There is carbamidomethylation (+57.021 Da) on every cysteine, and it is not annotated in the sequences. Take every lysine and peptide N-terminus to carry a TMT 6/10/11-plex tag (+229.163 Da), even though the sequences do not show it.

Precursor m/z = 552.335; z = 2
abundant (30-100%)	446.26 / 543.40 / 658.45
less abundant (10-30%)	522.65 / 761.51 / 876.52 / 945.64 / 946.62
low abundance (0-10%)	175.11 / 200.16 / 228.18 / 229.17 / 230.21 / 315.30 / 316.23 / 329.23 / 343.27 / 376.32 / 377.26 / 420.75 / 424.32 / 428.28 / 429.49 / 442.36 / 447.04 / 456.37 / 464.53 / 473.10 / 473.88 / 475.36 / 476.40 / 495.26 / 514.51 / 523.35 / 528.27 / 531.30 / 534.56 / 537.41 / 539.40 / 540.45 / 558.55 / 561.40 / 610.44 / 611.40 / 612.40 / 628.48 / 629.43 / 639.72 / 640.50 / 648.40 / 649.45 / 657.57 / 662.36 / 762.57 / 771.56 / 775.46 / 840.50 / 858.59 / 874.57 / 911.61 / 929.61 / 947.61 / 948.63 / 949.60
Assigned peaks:
m/z 175.11: y1
m/z 228.18: y2-18
m/z 343.27: b1
m/z 446.26: y4
m/z 456.37: b2
m/z 561.40: y5
m/z 640.50: b4-18
m/z 648.40: y6
m/z 649.45: y6 isotope
m/z 658.45: b4
m/z 761.51: y7
m/z 762.57: y7 isotope
m/z 771.56: b5
m/z 840.50: b6-18
m/z 858.59: b6
m/z 911.61: b7-18
m/z 929.61: b7
Peptide call: LLSDISAR
Estimated confidence: 99%
Modifications: only the fixed ones
Theoretical neutral mass: 1102.6549 Da
Protein match: Cysteine protease ATG4A (ATG4A, Q8WYN0)
Species: Homo sapiens
Precursor neutral mass: 1102.655 Da
Residues whose order the peaks leave open: none

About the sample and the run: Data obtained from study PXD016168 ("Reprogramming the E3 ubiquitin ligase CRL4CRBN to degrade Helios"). The specimen is from Homo sapiens. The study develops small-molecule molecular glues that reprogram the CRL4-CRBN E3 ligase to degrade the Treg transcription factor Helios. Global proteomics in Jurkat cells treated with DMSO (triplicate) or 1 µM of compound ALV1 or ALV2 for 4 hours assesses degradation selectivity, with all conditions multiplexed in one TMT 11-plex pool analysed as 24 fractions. Recorded for this sample: run type: fraction series; strain: Jurkat; material: cells; health: T-cell acute lymphoblastic leukemia cell line; time: 4 hours; tmt channels: vehicle (DMSO) x3, ALV1 1 µM, ALV2 1 µM; fraction: 21. The proteins were cleaved with trypsin. MS/MS on Orbitrap Fusion Lumos, fragmentation by CID. Fragments were measured at unit resolution, so match them within 0.5 m/z.